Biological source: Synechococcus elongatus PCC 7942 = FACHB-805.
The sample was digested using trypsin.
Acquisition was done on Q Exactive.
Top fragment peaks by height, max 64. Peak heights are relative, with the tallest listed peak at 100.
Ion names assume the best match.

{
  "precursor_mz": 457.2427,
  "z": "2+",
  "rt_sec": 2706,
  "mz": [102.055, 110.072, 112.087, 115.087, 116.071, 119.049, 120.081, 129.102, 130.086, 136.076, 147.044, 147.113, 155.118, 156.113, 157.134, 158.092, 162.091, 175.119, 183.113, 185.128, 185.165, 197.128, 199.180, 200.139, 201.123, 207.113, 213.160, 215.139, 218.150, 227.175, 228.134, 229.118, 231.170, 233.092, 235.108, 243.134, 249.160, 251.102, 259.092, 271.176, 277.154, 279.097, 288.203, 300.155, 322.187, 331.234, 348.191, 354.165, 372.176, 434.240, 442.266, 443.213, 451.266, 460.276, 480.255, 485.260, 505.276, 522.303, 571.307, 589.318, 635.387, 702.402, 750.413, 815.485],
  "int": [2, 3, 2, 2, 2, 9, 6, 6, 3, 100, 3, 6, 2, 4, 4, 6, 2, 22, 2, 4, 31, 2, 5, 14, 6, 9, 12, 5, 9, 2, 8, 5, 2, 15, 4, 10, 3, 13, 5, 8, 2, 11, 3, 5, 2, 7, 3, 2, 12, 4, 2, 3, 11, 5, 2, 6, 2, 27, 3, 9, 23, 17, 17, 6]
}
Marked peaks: 175.119 is y1, 288.203 is y2, 451.266 is y3, 522.303 is y4, 635.387 is y5, 750.413 is y6, 279.097 is b2, 158.092 is y1-17, 271.176 is y2-17, 434.240 is y3-17, 505.276 is y4-17, 251.102 is a2, 157.134 is internal IA-28, 185.128 is internal IA, 201.123 is internal DI-28, 207.113 is internal AY-28, 229.118 is internal DI, 235.108 is internal AY, 249.160 is internal YL-28, 277.154 is internal YL, 300.155 is internal DIA, 348.191 is internal IAY, 112.087 is R-17 immonium, 136.076 is Y immonium
Best hit: YDIAYLR
Match probability: 99%
Also possible: none close
Mods: none; Molecular formula: C43H64N10O12; Calculated mass: 912.4705 Da; Precursor mass error: +0.4 ppm; Matched intensity: 55%; Backbone bonds with an ion: 6 of 6; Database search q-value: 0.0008